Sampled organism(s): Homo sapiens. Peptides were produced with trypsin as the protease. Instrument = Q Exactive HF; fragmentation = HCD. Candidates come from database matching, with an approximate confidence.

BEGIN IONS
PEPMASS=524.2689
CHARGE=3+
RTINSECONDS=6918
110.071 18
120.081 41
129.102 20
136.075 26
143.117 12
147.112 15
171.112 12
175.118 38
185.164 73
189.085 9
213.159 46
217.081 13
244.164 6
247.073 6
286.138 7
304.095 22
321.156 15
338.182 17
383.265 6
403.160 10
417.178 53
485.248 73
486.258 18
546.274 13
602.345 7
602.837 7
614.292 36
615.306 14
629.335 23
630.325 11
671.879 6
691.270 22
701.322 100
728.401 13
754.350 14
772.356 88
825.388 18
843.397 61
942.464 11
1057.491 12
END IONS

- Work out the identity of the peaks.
  120.081 is Imm-F | 136.075 is Imm-Y | 143.117 is int(IG-CO) | 171.112 is int(IG) | 175.118 is y1 | 185.164 is a2 | 189.085 is int(SE-CO) | 213.159 is b2 | 217.081 is int(SE) | 247.073 is int(MD) | 286.138 is int(DVA) | 304.095 is int(GMD) | 321.156 is y2-NH3 | 338.182 is y2 | 383.265 is b4 | 417.178 is int(IGMD) | 485.248 is y3 | 614.292 is y4 | 629.335 is b6 | 701.322 is y5 | 728.401 is b7 | 754.350 is y6-H2O | 772.356 is y6 | 825.388 is y7-H2O | 843.397 is y7 | 942.464 is y8 | 1057.491 is y9

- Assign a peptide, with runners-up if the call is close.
  1. IVIGMDVAASEFYR: confident